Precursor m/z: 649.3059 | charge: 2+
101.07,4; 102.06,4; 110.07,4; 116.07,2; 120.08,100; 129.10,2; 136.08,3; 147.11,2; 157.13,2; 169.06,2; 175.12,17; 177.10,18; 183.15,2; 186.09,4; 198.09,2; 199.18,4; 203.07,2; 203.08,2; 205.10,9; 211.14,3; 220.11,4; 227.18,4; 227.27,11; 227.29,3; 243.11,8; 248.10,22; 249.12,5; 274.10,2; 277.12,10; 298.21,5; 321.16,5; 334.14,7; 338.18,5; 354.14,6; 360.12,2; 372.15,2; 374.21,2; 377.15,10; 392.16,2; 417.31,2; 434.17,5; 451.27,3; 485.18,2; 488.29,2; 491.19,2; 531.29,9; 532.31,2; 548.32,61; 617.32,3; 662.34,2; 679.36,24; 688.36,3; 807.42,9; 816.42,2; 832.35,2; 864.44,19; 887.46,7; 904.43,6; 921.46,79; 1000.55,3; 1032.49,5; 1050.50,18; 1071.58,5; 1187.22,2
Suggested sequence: (carb)-GFEGGQMPLYR (very likely)
Mods: carbamylation on the N-terminus
Calculated mass: 1296.5921 Da
Share of listed intensity explained: 79%
Bond coverage: 9 of 10
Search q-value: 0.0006
Neutral mass: 1296.597 Da
Order not fixed by the main ion series: G1-F2
Fragment matches:
101.07,4 "immonium Q"; 102.06,4 "immonium E"; 110.07,4 "unassigned"; 116.07,2 "unassigned"; 120.08,100 "immonium F"; 129.10,2 "unassigned"; 136.08,3 "immonium Y"; 147.11,2 "unassigned"; 157.13,2 "unassigned"; 169.06,2 "unassigned"; 175.12,17 "y1"; 177.10,18 "unassigned"; 183.15,2 "PL-28 internal"; 186.09,4 "GQ internal"; 198.09,2 "unassigned"; 199.18,4 "unassigned"; 203.07,2 "unassigned"; 203.08,2 "unassigned"; 205.10,9 "unassigned"; 211.14,3 "PL internal"; 220.11,4 "a2"; 227.18,4 "unassigned"; 227.27,11 "unassigned"; 227.29,3 "unassigned"; 243.11,8 "GGQ internal"; 248.10,22 "b2"; 249.12,5 "FE-28 internal"; 274.10,2 "unassigned"; 277.12,10 "FE internal"; 298.21,5 "unassigned"; 321.16,5 "y2-17"; 334.14,7 "FEG internal"; 338.18,5 "y2"; 354.14,6 "unassigned"; 360.12,2 "unassigned"; 372.15,2 "EGGQ internal"; 374.21,2 "PLY internal"; 377.15,10 "b3"; 392.16,2 "unassigned"; 417.31,2 "unassigned"; 434.17,5 "b4"; 451.27,3 "y3"; 485.18,2 "unassigned"; 488.29,2 "unassigned"; 491.19,2 "b5"; 531.29,9 "y4-17"; 532.31,2 "unassigned"; 548.32,61 "y4"; 617.32,3 "unassigned"; 662.34,2 "y5-17"; 679.36,24 "y5"; 688.36,3 "unassigned"; 807.42,9 "y6"; 816.42,2 "unassigned"; 832.35,2 "unassigned"; 864.44,19 "y7"; 887.46,7 "unassigned"; 904.43,6 "y8-17"; 921.46,79 "y8"; 1000.55,3 "unassigned"; 1032.49,5 "y9-18"; 1050.50,18 "y9"; 1071.58,5 "unassigned"; 1187.22,2 "unassigned"

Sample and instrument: Digestion protease: trypsin. The technique used to fragment the peptides was HCD.